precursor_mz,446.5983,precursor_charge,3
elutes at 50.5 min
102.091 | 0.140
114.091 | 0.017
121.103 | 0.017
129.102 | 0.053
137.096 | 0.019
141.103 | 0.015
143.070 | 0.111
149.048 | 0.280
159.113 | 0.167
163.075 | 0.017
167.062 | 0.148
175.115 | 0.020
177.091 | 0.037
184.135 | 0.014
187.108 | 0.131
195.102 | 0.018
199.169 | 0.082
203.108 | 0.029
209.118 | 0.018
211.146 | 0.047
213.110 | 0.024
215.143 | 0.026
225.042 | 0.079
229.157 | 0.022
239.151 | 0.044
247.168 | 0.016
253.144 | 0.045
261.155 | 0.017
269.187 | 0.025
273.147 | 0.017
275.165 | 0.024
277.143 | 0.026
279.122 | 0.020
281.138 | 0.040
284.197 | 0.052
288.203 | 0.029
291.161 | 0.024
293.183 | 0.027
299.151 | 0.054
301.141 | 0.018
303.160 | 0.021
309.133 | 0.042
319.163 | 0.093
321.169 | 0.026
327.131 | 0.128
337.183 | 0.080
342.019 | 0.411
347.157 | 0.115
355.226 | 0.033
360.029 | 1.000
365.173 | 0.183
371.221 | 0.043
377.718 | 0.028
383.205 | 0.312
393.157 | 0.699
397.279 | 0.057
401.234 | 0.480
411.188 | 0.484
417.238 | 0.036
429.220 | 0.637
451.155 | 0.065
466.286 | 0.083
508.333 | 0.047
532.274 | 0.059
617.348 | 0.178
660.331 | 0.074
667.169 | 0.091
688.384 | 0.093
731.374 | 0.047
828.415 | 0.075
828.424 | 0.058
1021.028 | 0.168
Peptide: LLIGLPAQDELR - 0.90
Modified residues: none; Precursor error: +1.2 ppm; Intensity explained: 5%; Bonds covered: 7 of 11; Neutral mass: 1336.773 Da; Order not fixed by the main ion series: L1-G4, L11-R12
Assignments: y2 = 288.203; b4 = 397.279; y3 = 417.238; y4 = 532.274; y5 = 660.331; y6 = 731.374; y7 = 828.424

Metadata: The digesting enzyme was trypsin.